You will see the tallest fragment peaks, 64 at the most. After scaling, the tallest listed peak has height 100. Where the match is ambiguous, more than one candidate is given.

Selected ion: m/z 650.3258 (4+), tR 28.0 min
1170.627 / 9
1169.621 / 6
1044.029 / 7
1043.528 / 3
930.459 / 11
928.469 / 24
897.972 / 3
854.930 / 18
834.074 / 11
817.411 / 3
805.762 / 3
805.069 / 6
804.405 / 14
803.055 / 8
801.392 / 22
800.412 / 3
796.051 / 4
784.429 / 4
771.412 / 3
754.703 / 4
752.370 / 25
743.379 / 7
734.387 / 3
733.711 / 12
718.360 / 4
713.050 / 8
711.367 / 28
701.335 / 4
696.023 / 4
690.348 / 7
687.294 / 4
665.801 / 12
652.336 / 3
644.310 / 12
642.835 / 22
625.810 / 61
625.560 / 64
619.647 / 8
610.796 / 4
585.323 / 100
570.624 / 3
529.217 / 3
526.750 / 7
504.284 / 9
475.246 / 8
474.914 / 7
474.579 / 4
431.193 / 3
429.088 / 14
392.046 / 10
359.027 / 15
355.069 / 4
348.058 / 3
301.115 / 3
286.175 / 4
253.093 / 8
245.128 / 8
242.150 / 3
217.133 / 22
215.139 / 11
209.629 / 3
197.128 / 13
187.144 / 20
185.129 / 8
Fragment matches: 585.323 -> y12++, 625.560 -> y23++++, 625.810 -> y23++++ isotope, 711.367 -> y14++, 752.370 -> y21+++, 928.469 -> y17++, 642.835 -> y13++, 801.392 -> y22+++, 217.133 -> internal PF-CO, 854.930 -> y16++, 804.405 -> y15++, 197.128 -> b2, 644.310 -> b6, 253.093 -> internal HD, 185.129 -> internal AL, 245.128 -> internal PF, 743.379 -> b7, 690.348 -> y19+++, 701.335 -> y7-NH3, 474.579 -> y14+++, 718.360 -> y7, 652.336 -> y18+++, 301.115 -> internal GEN, 209.629 -> y3++, 431.193 -> internal PFGE
Sequences that fit:
1. VPFGENVFTWHDPAALVGGGESRR	0.99
PTMs: none | Chemical formula: C117H172N34O34 | Calculated mass: 2597.2775 Da | Precursor mass error: -1.3 ppm | Explained intensity: 65% | Taxon: Caulobacter vibrioides | Neutral mass: 2597.274 Da

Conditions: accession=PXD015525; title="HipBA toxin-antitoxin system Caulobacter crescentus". The analysed material came from Caulobacter vibrioides NA1000. Sample conditions: strain: NA1000; material: cells; genotype: wild type; time: exponential phase; medium: PYE; extract: SCX fraction, IMAC phosphopeptide enrichment. Digest: trypsin. The peptide ions were fragmented by HCD; the mass spectrometer was Q Exactive.